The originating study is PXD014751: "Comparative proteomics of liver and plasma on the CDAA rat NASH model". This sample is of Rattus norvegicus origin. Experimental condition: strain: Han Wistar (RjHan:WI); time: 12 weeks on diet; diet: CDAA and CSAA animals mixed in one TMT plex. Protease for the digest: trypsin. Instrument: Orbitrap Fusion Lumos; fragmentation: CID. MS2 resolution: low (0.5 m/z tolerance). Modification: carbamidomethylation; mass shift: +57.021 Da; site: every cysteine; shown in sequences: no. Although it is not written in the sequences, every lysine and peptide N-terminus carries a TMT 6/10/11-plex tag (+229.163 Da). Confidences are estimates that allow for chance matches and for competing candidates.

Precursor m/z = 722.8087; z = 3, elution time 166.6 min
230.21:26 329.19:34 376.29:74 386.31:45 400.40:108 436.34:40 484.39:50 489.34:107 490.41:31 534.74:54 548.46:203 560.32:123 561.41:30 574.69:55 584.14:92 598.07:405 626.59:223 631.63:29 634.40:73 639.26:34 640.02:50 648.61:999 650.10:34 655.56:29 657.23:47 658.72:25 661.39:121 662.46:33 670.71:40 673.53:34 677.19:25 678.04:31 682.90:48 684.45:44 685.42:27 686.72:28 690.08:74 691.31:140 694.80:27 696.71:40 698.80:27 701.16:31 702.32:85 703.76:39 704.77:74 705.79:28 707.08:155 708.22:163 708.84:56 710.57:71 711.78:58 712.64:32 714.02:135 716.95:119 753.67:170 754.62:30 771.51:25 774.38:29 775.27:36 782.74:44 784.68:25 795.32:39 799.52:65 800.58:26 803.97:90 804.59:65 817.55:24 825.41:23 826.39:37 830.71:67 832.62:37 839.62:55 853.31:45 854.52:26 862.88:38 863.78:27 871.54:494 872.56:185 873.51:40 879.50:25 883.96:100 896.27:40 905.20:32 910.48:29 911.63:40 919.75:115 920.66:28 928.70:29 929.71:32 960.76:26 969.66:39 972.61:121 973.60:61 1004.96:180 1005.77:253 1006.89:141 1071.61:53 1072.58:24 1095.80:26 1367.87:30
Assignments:
| m/z | ion |
|---|---|
| 376.29 | y1 |
| 489.34 | y2 |
| 560.32 | y3 |
| 661.39 | y4 |
| 871.54 | y6 |
| 972.61 | y7 |
| 1071.61 | y8 |
| 1367.87 | y11 |
| 684.45 | y11^2 |
| 919.75 | y13^2 |
| 329.19 | b1 |
| 799.52 | b3 |
| 400.40 | b3^2 |
| 1095.80 | b6 |
| 548.46 | b6^2 |
| 598.07 | b7^2 |
| 648.61 | b8^2 |
| 753.67 | b10^2 |
| 803.97 | b11^2 |
| 839.62 | b12^2 |
| 771.51 | a3 |
| 716.95 | prec-H2O^3 |
| 490.41 | y2 iso1 |
| 561.41 | y3 iso1 |
| 662.46 | y4 iso1 |
| 800.58 | b3 iso1 |
| 872.56 | y6 iso1 |
| 973.60 | y7 iso1 |
| 1072.58 | y8 iso1 |
Top candidate: VIKPAQVTPLTALK
Posterior probability: 0.50
Competing matches: VLKPAQVTPLTALK [0.50]
Mass alone cannot separate the I and L versions.